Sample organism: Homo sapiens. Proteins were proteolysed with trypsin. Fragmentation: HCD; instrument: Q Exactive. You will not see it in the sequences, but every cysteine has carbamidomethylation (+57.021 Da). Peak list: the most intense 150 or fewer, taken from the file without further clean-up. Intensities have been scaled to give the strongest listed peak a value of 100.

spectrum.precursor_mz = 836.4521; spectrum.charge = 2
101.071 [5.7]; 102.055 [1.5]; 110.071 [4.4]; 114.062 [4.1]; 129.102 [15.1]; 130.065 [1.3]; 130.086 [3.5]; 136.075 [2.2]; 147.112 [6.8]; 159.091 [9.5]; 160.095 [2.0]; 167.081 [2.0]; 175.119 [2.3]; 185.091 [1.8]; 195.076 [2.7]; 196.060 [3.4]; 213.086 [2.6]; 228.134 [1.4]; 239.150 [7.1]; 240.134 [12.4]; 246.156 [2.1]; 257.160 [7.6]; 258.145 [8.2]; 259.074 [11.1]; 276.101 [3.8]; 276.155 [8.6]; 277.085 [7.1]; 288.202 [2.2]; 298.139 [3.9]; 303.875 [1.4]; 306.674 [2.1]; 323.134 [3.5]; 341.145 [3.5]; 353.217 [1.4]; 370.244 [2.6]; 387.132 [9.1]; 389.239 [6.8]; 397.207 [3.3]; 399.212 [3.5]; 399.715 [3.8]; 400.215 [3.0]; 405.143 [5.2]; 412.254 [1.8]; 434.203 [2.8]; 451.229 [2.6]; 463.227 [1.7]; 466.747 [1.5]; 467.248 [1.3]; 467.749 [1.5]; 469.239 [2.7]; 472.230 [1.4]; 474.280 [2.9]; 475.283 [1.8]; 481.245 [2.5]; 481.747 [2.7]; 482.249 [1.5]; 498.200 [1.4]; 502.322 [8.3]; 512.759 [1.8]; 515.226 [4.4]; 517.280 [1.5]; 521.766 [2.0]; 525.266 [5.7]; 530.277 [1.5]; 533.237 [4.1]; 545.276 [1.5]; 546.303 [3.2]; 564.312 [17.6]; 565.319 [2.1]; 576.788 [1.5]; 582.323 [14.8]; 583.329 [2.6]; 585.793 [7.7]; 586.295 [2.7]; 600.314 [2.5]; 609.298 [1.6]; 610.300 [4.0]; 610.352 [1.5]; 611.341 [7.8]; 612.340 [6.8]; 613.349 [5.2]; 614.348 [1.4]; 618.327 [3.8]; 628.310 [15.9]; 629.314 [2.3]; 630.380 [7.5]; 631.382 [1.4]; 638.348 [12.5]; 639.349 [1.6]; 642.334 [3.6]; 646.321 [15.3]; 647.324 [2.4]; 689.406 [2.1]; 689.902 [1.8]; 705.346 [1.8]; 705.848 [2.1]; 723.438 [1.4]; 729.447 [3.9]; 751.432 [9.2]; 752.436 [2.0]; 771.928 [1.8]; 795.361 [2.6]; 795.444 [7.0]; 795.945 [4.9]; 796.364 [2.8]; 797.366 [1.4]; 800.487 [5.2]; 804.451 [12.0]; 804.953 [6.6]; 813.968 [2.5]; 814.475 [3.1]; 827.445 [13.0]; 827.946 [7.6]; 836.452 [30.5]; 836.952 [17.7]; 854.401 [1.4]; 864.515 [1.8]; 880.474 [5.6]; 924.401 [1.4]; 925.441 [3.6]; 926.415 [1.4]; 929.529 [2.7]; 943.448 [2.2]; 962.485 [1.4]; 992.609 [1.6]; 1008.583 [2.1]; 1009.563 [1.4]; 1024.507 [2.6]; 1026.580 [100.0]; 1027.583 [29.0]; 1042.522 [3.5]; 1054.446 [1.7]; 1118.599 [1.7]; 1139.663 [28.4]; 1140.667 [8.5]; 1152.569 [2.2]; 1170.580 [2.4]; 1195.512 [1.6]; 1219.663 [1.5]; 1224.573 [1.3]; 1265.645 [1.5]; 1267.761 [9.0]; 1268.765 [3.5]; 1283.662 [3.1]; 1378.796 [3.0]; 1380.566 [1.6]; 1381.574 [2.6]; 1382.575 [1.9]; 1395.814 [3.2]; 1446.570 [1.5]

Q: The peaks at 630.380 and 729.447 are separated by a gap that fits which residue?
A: A gap of 99.067 fits valine (V), residue mass 99.068.

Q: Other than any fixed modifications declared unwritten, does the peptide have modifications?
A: Yes, the following: oxidation on M2.

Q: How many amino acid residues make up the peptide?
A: The peptide is 14 residues long.

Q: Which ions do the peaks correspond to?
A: 147.11 y1 | 276.16 y2 | 389.24 y3 | 502.32 y4 | 630.38 y5 | 729.45 y6 | 800.49 y7 | 929.53 y8 | 1026.58 y9 | 1139.66 y10 | 1267.76 y11 | 1395.81 y12 | 771.93 y13++ | 277.09 b2 | 405.14 b3 | 533.24 b4 | 646.32 b5 | 943.45 b8 | 472.23 b8++ | 1042.52 b9 | 521.77 b9++ | 1170.58 b10 | 585.79 b10++ | 1283.66 b11 | 642.33 b11++ | 129.10 y1-H2O | 130.09 y1-NH3 | 258.15 y2-H2O | 1009.56 y9-NH3 | 1378.80 y12-NH3 | 689.41 y12-H2O++ | 213.09 b2-CH4SO | 259.07 b2-H2O | 341.15 b3-CH4SO | 387.13 b3-H2O | 469.24 b4-CH4SO | 515.23 b4-H2O | 582.32 b5-CH4SO | 628.31 b5-H2O | 854.40 b7-H2O | 925.44 b8-H2O | 463.23 b8-H2O++ | 1024.51 b9-H2O | 512.76 b9-H2O++ | 1152.57 b10-H2O | 576.79 b10-H2O++ | 1219.66 b11-CH4SO | 1265.65 b11-H2O | 102.06 a1 | 618.33 a5 | 804.45 parent-CH4SO++ | 827.45 parent-H2O++ | 836.45 parent++ | 228.13 int(VQ) | 257.16 int(QK) | 276.10 int(M[Oxidation]Q) | 298.14 int(PEA) | 370.24 int(QKL) | 397.21 int(PEAV) | 412.25 int(AVQL) | 517.28 int(M[Oxidation]QKL) | 525.27 int(PEAVQ) | 638.35 int(PEAVQL) | 101.07 immonium Q | 583.33 b5-CH4SO 13C | 586.30 b10++ 13C | 629.31 b5-H2O 13C | 631.38 y5 13C | 639.35 int(PEAVQL) 13C | 647.32 b5 13C | 689.90 y12-H2O++ 13C | 804.95 parent-CH4SO++ 13C | 827.95 parent-H2O++ 13C | 836.95 parent++ 13C | 1027.58 y9 13C | 1140.67 y10 13C | 1268.77 y11 13C

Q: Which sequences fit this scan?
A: EM[Oxidation]QKLPEAVQLIEK
Conf.: very high
Not ruled out: nothing close